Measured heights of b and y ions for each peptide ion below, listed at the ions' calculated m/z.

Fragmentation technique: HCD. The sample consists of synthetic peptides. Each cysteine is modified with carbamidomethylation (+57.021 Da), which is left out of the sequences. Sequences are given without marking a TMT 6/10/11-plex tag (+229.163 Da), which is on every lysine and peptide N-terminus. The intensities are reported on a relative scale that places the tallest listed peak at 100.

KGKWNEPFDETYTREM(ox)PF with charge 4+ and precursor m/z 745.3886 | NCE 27
166.086 <5> <y1>
263.139 <57> <y2>
434.615 <7> <b5 3+>
477.629 <70> <b6 3+>
509.980 <23> <b7 3+>
559.003 <42> <b8 3+>
597.345 <100> <b9 3+>
640.359 <59> <b10 3+>
651.419 <6> <b5 2+>
674.042 <41> <b11 3+>
695.318 <4> <y5>
715.940 <38> <b6 2+>
728.396 <16> <b12 3+>
762.079 <5> <b13 3+>
774.837 <5> <y12 2+>
796.366 <16> <y6>
814.112 <4> <b14 3+>
838.000 <7> <b8 2+>
857.127 <11> <b15 3+>
895.514 <12> <b9 2+>
906.138 <64> <b16 3+>
959.429 <17> <y7>
960.035 <6> <b10 2+>
1010.559 <5> <b11 2+>
1060.477 <12> <y8>
1189.519 <12> <y9>
1304.546 <7> <y10>
1548.667 <4> <y12>

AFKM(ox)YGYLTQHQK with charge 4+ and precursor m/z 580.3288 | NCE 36
252.671 <1> <y2 2+>
301.207 <7> <b1>
321.200 <49> <y3 2+>
376.276 <73> <y1>
385.230 <2> <y4 2+>
403.270 <10> <b3 2+>
435.753 <7> <y5 2+>
448.276 <3> <b2>
476.788 <13> <b4 2+>
492.295 <3> <y6 2+>
504.334 <100> <y2>
558.320 <7> <b5 2+>
573.827 <2> <y7 2+>
586.831 <30> <b6 2+>
602.338 <2> <y8 2+>
605.660 <2> <b11 3+>
641.393 <50> <y3>
648.346 <2> <b12 3+>
668.362 <41> <b7 2+>
673.369 <2> <y12 3+>
724.904 <24> <b8 2+>
769.452 <7> <y4>
775.428 <18> <b9 2+>
839.457 <14> <b10 2+>
870.500 <9> <y5>
972.016 <1> <b12 2+>
983.584 <1> <y6>

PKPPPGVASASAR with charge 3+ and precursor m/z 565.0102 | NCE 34
175.119 <24> <y1>
246.156 <1> <y2>
333.188 <2> <y3>
342.744 <100> <b2 2+>
391.270 <24> <b3 2+>
404.225 <2> <y4>
408.222 <5> <y9 2+>
439.797 <3> <b4 2+>
456.749 <20> <y10 2+>
491.257 <6> <y5>
505.275 <22> <y11 2+>
516.834 <14> <b6 2+>
562.294 <14> <y6>
566.368 <23> <b7 2+>
601.887 <15> <b8 2+>
645.403 <10> <b9 2+>
661.363 <3> <y7>
680.921 <7> <b10 2+>
683.904 <5> <y12 2+>
684.481 <16> <b2>
718.384 <7> <y8>
724.437 <9> <b11 2+>
759.956 <4> <b12 2+>
815.437 <21> <y9>
912.490 <15> <y10>
1009.543 <32> <y11>

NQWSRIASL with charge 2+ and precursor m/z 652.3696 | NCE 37
132.102 <18> <y1>
219.134 <42> <y2>
290.171 <8> <y3>
344.213 <46> <b1>
403.255 <5> <y4>
451.246 <100> <b5 2+>
472.272 <67> <b2>
507.788 <12> <b6 2+>
543.306 <43> <b7 2+>
559.356 <11> <y5>
586.822 <47> <b8 2+>
646.388 <20> <y6>
658.351 <66> <b3>
745.383 <23> <b4>
832.468 <29> <y7>
960.526 <30> <y8>